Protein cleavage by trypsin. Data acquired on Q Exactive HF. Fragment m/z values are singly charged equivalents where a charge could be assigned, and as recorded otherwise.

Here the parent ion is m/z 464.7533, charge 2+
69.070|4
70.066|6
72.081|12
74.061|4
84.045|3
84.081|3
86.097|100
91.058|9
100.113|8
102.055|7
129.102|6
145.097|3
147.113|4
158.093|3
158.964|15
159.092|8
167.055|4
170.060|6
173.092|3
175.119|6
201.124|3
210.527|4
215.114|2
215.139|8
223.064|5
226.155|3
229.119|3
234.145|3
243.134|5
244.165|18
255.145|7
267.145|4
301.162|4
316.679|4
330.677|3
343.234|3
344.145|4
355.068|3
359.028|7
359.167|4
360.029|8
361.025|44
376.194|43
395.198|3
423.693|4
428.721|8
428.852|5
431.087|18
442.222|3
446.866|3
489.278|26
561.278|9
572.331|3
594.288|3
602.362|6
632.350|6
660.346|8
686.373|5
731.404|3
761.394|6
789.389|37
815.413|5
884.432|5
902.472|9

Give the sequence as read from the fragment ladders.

Taking the precursor at m/z 464.7533 with its charge of 2+, we get a neutral mass of 927.492 Da.

y ladder, starting at 19.018 for water plus a proton, read from the C-terminus:
y1 147.113: +128.095 = K
y2 244.165: +97.052 = P
y3 343.234: +99.069 = V
y? 686.373: +343.139 = a stretch that the mass alone does not identify
y? 815.413: +129.040 = E
Last y -> MH+ (whole peptide): 113.09 = L/I

Sequence with mass gaps: LE[343.139 Da]VPK. L stands for leucine or isoleucine, which have the same mass.

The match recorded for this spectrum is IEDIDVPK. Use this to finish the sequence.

343.139 Da is DID, whose residues add up to 343.138.
Calculated mass 927.491 Da; observed 927.492 Da.

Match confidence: 0.99
Annotation: immonium P at 70.07, immonium V at 72.08, immonium E-H2O at 84.05, immonium K-NH3 at 84.08, immonium L/I at 86.10, immonium E at 102.06, y1-H2O at 129.10, y1 at 147.11, a2 at 215.14, y2-H2O at 226.16, b2 at 243.13, y2 at 244.17, y3 at 343.23, int DID at 344.15, y6 at 686.37, y7 at 815.41